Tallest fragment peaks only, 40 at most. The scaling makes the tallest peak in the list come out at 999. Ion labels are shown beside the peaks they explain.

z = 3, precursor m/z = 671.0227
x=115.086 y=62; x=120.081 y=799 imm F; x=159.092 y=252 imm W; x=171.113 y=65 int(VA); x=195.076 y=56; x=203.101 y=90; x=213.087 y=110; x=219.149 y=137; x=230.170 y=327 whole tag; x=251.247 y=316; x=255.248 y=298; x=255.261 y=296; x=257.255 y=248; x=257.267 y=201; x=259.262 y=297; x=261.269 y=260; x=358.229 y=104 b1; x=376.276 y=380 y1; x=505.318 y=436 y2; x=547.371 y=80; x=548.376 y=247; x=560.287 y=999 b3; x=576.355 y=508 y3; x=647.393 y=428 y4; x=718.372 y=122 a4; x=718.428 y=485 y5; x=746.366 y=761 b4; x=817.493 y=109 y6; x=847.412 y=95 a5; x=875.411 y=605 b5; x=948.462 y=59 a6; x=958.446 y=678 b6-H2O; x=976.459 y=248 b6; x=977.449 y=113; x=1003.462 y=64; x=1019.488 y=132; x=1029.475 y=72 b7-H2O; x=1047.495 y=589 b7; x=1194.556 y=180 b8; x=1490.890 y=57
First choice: (tmt)-QSDWETAFVAAAEK(tmt)
How sure: 99%
Calculated mass: 2010.0464 Da
Precursor mass error: -0.1 ppm
Matched intensity: 73%
From protein: NADH-ubiquinone oxidoreductase 75 kDa subunit, mitochondrial (MGAL_10B061494, A0A8B6H6W6)
Measured neutral mass: 2010.046 Da
Residues the ladder does not order: S2-D3

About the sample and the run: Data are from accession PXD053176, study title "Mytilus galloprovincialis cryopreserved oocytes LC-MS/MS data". The sample was taken from Mytilus galloprovincialis. Sample conditions: material: oocytes; multiplexed conditions: seawater control, DMSO 1.5 M, ethylene glycol 1.5 M, each cryoprotectant with flash freezing or monitored slow freezing; fraction: 4. Proteolytic enzyme: trypsin. These spectra were measured on LTQ Orbitrap Elite.